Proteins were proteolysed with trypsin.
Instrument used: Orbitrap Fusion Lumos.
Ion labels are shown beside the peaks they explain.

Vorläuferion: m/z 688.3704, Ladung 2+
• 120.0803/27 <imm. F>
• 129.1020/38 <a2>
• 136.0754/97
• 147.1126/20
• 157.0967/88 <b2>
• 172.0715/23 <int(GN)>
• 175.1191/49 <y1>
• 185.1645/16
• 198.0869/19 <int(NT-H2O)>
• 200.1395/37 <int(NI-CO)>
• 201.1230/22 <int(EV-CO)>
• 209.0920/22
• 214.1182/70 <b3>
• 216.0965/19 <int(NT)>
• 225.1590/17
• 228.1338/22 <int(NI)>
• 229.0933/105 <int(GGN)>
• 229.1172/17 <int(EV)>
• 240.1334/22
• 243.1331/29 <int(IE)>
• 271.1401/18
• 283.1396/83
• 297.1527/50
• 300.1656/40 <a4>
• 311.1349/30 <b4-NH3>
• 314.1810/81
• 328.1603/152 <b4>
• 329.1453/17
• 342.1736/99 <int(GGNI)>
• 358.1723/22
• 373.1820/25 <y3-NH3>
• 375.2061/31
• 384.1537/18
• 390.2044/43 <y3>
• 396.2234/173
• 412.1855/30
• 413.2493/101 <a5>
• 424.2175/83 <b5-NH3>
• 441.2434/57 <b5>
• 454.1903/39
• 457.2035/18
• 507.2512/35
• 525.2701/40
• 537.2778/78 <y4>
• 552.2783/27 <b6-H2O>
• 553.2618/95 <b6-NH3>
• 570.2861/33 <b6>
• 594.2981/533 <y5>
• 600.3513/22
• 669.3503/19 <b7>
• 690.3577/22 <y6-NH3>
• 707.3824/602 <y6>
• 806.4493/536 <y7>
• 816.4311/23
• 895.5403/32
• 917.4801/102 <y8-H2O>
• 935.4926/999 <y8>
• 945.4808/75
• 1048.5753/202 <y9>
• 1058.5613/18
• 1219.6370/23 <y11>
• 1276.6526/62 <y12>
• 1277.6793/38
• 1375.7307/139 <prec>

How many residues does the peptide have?
Residues: 13.

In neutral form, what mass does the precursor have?
Neutral mass: 1374.726 Da; formula: (m/z − 1.00728) × 2.

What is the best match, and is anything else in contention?
VGGNIEVLGFNTR
Estimated confidence: very high

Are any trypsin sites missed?
No missed cleavages.